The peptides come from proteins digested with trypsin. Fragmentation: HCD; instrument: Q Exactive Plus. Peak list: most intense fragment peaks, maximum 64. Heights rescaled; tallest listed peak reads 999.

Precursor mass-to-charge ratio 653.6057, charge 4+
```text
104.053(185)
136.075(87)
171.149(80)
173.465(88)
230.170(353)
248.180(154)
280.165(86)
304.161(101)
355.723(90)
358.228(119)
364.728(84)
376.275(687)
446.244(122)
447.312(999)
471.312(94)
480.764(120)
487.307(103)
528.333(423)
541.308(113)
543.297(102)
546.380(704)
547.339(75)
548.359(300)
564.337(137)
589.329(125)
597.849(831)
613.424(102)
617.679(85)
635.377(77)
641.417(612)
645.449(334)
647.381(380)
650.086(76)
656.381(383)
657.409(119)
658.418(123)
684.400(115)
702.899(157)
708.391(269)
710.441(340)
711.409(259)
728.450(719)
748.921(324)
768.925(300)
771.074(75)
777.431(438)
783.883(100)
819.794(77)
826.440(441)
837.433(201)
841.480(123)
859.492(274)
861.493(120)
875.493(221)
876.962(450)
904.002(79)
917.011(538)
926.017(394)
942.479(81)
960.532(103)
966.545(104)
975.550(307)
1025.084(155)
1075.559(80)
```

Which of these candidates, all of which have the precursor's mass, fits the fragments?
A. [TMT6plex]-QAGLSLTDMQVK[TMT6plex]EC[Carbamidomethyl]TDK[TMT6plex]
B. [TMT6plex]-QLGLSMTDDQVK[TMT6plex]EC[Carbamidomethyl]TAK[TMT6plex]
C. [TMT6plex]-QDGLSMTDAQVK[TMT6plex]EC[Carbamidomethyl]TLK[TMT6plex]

Which one? B, [TMT6plex]-QLGLSMTDDQVK[TMT6plex]EC[Carbamidomethyl]TAK[TMT6plex]. Per candidate, the matched b and y ions number 2 for A, 20 for B and 2 for C.

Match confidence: 0.99
Explained peaks: 104.053: M immonium | 230.170: tag ion | 358.228: b1 | 376.275: y1 | 447.312: y2 | 471.312: b2 | 487.307: int K[TMT6plex]E | 528.333: b3 | 548.359: y3 | 597.849: y6^2+ | 613.424: a4 | 641.417: b4 | 647.381: y7^2+ | 702.899: y8-17^2+ | 708.391: y4 | 710.441: b5-18 | 711.409: y8^2+ | 728.450: b5 | 768.925: y9^2+ | 826.440: y10^2+ | 837.433: y5 | 841.480: b6-18 | 859.492: b6 | 876.962: y11^2+ | 942.479: y12^2+ | 960.532: b7 | 1075.559: b8